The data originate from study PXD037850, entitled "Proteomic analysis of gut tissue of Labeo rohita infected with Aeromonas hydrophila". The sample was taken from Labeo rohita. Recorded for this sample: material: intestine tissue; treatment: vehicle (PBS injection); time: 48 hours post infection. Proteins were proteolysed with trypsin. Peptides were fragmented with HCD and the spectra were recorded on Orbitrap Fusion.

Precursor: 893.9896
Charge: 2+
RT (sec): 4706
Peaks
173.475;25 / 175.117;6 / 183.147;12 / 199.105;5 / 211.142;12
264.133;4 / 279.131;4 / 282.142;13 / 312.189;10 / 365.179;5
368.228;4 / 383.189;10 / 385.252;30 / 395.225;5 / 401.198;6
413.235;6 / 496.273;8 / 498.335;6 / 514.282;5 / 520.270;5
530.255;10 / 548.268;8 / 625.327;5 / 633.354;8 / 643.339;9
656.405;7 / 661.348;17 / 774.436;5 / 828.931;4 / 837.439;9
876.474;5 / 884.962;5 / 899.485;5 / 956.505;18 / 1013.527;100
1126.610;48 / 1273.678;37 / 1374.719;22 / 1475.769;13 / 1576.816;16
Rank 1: LPTTTFIGGNESALPLR - 99%
Elemental formula: C80H131N21O25
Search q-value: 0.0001
Precursor neutral mass: 1785.965 Da
Residues the ladder does not order: N10-E11, S12-A13, P15-L16
Peak annotations: 175.117 y1 | 385.252 y3 | 498.335 y4 | 656.405 y6 | 899.485 y8 | 956.505 y9 | 1013.527 y10 | 1126.610 y11 | 1273.678 y12 | 1374.719 y13 | 1475.769 y14 | 1576.816 y15 | 837.439 y16++ | 211.142 b2 | 312.189 b3 | 413.235 b4 | 514.282 b5 | 661.348 b6 | 774.436 b7 | 368.228 y3-NH3 | 828.931 y16-NH3++ | 395.225 b4-H2O | 496.273 b5-H2O | 643.339 b6-H2O | 183.147 a2 | 633.354 a6 | 199.105 int. PT | 401.198 int. PTTT | 548.268 int. PTTTF